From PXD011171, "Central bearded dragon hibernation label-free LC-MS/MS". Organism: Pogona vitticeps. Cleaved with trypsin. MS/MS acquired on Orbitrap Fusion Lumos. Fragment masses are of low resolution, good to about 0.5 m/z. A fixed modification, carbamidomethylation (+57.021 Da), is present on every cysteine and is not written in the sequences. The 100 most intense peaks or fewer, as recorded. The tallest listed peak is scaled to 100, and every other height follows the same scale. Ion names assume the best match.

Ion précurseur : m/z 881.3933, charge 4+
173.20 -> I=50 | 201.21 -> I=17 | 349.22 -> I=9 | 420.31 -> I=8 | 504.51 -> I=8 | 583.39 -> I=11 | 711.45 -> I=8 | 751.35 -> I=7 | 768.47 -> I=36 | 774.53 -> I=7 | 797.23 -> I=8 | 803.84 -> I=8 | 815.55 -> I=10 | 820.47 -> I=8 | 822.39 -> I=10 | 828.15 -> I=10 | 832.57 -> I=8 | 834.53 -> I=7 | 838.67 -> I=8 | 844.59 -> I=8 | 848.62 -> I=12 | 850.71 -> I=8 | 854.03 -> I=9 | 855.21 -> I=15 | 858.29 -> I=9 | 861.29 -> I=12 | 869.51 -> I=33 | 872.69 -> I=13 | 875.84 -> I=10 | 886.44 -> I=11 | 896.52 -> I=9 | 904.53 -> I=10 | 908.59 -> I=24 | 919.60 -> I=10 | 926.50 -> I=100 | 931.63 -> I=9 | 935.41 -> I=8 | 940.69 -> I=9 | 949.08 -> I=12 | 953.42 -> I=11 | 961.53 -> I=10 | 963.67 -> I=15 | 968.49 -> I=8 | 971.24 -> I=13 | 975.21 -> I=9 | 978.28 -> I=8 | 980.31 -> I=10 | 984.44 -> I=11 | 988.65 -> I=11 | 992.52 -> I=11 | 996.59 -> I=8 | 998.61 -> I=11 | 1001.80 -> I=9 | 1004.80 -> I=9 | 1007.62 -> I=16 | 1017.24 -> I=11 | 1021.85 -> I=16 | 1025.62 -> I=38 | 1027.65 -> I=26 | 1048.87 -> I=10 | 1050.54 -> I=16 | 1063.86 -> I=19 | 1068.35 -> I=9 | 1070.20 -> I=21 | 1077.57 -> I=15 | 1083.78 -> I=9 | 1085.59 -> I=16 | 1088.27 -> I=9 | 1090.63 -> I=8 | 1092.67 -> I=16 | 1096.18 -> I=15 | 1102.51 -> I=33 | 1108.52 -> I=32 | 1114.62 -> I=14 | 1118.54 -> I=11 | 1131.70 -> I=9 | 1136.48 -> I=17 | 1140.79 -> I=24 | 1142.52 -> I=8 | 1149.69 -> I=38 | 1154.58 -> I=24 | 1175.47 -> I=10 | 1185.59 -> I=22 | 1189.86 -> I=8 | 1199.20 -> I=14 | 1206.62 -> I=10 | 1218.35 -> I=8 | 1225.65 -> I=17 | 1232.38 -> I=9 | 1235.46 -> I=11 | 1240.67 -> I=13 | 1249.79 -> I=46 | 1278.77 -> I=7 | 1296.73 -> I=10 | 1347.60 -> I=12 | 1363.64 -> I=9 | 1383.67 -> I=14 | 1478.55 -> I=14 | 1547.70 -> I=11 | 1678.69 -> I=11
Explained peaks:
y_3: 349.22
y_4: 420.31
y_5: 583.39
y_6: 711.45
y_7: 768.47
y_8: 869.51
y_9: 926.50
y_10: 1025.62
y_11: 1154.58
y_12: 1225.65
y_13: 1296.73
y_14: 1383.67
y_19^2: 988.65
y_31^3: 1108.52
b_2: 201.21
b_14: 1547.70
b_14^2: 774.53
b_15: 1678.69
b_17^2: 961.53
b_21^2: 1149.69
b_23^2: 1249.79
y_7-NH3: 751.35
y_10-H2O: 1007.62
y_10-H2O^2: 504.51
y_13-H2O: 1278.77
b_23-H2O^2: 1240.67
a_2: 173.20
y_20^2 or y_30^3: 1070.20
What it could be:
1) SLDGASVNENHEMYMKDSMSAAEVGTGQYATTK, 99%
Mods: none; Bonds covered: 16 of 32; Source protein: Band 4.1-like protein 3 isoform X1 (EPB41L3, A0A6J0TT08); Location: 447-479; Taxon: Pogona vitticeps; Neutral mass: 3521.544 Da; Order not shown by the fragments: S1-L2, D3-Y14, K16-D17, S18-M19, T31-K33